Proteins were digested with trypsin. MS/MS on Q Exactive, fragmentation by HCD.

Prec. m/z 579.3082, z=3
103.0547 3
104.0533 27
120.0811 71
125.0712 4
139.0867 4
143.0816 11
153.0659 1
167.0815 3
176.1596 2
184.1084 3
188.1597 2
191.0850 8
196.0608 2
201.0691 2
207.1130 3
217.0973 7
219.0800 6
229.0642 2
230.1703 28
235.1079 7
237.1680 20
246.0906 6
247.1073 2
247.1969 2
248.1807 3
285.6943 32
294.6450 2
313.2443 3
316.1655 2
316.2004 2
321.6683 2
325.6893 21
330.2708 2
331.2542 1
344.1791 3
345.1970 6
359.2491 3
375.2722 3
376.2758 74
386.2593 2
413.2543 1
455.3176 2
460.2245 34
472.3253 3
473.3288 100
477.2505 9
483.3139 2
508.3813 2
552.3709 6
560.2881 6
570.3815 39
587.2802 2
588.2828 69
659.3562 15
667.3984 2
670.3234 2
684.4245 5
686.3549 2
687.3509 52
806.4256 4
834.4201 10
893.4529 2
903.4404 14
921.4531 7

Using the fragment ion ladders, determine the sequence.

Precursor m/z 579.3082 at 3+ works out to 1734.903 Da neutral mass.

Reading from the C-terminal end, the y series starts at water plus a proton (19.018):
y1 376.2758: +357.2580 = K(+229.16)
y2 473.3288: +97.0530 = P
y3 570.3815: +97.0527 = P
y4 684.4245: +114.0430 = N
Subtracting the last y ion from MH+: 1051.49 = a gap of unknown composition

b series from the N-terminal end, starting value H+ (1.007):
b1 345.1970: +344.1897 = D with the terminal +229.16
b2 460.2245: +115.0275 = D
b3 588.2828: +128.0583 = Q
b4 687.3509: +99.0681 = V
b5 834.4201: +147.0692 = F
b6 921.4531: +87.0330 = S

From b 921.4531, y 684.4245 and the neutral mass: 131.04 = M

Peptide: (tmt)-DDQVFSMNPPK(tmt) | calculated mass: 1734.902 Da.

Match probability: 0.99
Marked peaks:
- imm M, 104.0533
- imm F, 120.0811
- int. SM-CO, 191.0850
- int. SM-H2O, 201.0691
- int. FS-CO, 207.1130
- int. FS-H2O, 217.0973
- int. SM, 219.0800
- cleaved tag, 230.1703
- int. FS, 235.1079
- y2++, 237.1680
- int. MN, 246.0906
- y3++, 285.6943
- b1, 345.1970
- y1-NH3, 359.2491
- y1, 376.2758
- y2-H2O, 455.3176
- b2, 460.2245
- y2, 473.3288
- y3-H2O, 552.3709
- a3, 560.2881
- y3, 570.3815
- b3, 588.2828
- a4, 659.3562
- y4-NH3, 667.3984
- b4-NH3, 670.3234
- y4, 684.4245
- b4, 687.3509
- a5, 806.4256
- b5, 834.4201
- a6, 893.4529
- b6-H2O, 903.4404
- b6, 921.4531